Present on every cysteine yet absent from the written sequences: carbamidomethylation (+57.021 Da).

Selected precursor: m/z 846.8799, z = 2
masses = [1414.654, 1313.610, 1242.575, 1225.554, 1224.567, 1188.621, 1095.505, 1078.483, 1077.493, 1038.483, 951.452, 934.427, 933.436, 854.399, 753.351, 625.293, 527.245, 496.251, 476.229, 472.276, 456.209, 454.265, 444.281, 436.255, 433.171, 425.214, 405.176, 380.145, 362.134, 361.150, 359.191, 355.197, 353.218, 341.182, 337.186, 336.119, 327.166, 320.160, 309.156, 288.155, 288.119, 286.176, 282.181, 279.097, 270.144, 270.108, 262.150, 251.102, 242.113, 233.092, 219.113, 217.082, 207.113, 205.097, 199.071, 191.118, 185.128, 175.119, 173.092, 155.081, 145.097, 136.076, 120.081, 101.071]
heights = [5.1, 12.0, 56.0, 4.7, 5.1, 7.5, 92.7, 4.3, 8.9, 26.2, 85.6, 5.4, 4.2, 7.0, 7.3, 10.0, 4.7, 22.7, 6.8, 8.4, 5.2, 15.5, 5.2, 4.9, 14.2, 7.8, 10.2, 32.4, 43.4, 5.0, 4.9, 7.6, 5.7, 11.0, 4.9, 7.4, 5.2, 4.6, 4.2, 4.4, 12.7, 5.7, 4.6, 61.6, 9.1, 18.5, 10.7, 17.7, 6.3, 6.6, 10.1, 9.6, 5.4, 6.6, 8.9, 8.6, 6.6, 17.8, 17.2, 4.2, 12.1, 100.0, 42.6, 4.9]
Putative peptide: YDTAFGSPTQEAYSR, confident, 99%
Modifications: none
Elemental formula: C74H105N19O27
Error: +1.5 ppm
Share of listed intensity explained: 86%
Backbone bonds with an ion: 13 of 14
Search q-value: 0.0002
Peaks accounted for: y1 = 175.119 | y2 = 262.150 | y3 = 425.214 | y4 = 496.251 | y5 = 625.293 | y6 = 753.351 | y7 = 854.399 | y8 = 951.452 | y8^2 = 476.229 | y9 = 1038.483 | y10 = 1095.505 | y11 = 1242.575 | y12 = 1313.610 | y13 = 1414.654 | b2 = 279.097 | b3 = 380.145 | y8-H2O = 933.436 | y8-NH3 = 934.427 | y10-H2O = 1077.493 | y10-NH3 = 1078.483 | y11-H2O = 1224.567 | y11-NH3 = 1225.554 | b3-H2O = 362.134 | b4-H2O = 433.171 | a2 = 251.102 | int(TA-CO) = 145.097 | int(TA-H2O) = 155.081 | int(TA) = 173.092 | int(AF-CO) = 191.118 | int(DT-H2O) = 199.071 | int(FG) = 205.097 | int(DT) = 217.082 | int(AF) = 219.113 | int(GSP) = 242.113 | int(DTA-H2O) = 270.108 | int(DTA) = 288.119 | int(PTQ-H2O) = 309.156 | int(TAF) = 320.160 | int(PTQ) = 327.166 | int(PTQE) = 456.209 | int(PTQEA) = 527.245 | Q immonium = 101.071 | F immonium = 120.081 | Y immonium = 136.076

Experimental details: The sample material stems from Synechococcus elongatus PCC 7942 = FACHB-805. Sample details: strain: PCC 7942; material: isolated thylakoid membranes; genotype: wild type; medium: BG11; treatment: growth light (40 µmol photons m-2 s-1); time: 14 days. Enzyme: trypsin. Instrument for these spectra: Q Exactive.